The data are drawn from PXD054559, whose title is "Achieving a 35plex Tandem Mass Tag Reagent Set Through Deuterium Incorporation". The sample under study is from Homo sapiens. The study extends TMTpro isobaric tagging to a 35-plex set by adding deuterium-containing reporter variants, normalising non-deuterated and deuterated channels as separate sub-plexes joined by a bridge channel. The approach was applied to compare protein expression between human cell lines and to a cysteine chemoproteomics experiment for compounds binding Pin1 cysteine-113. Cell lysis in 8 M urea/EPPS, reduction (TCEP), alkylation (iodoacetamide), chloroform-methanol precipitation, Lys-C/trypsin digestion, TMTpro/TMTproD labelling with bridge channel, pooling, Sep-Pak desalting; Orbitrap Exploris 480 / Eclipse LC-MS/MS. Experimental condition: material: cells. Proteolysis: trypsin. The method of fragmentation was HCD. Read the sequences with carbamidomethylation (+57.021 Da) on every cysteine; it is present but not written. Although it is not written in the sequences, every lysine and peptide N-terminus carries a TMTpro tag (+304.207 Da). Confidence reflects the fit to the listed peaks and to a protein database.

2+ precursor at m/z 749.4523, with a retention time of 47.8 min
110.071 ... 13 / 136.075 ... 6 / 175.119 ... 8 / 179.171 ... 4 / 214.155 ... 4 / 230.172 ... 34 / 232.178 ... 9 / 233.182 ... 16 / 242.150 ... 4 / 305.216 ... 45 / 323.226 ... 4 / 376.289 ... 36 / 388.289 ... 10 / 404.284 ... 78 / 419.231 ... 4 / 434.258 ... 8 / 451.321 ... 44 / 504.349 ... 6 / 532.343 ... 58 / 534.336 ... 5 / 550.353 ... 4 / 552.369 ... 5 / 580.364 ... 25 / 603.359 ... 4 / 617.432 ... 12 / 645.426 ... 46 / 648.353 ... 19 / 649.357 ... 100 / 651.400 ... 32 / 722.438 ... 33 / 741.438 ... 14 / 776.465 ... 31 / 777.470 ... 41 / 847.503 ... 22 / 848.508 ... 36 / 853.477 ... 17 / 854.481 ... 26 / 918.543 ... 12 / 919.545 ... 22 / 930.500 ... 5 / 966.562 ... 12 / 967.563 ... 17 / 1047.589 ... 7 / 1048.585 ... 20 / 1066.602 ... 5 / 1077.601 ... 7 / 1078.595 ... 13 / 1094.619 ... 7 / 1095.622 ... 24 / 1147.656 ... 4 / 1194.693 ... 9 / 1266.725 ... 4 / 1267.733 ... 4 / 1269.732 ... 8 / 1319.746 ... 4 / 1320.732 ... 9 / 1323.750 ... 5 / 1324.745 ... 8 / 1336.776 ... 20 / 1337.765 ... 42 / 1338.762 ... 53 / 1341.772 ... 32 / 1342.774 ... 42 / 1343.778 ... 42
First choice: VQLMAAEK, confident, 99%
Modifications: only the fixed ones | Theoretical neutral mass: 1496.8882 Da | Intensity explained: 41% | Bonds covered: 7 of 7 | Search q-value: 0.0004 | Protein match: E3 ubiquitin-protein ligase BRE1A (RNF20, Q5VTR2) | Position in protein: 661-668 | Protein's organism: Homo sapiens | Order not shown by the fragments: none
Assigned peaks: 305.216 (intact tag), 376.289 (a1), 404.284 (b1), 451.321 (y1), 504.349 (a2), 532.343 (b2), 580.364 (y2), 617.432 (a3), 645.426 (b3), 651.400 (y3), 722.438 (y4), 776.465 (b4), 847.503 (b5), 853.477 (y5), 918.543 (b6), 966.562 (y6), 1047.589 (b7), 1077.601 (y7-NH3), 1094.619 (y7)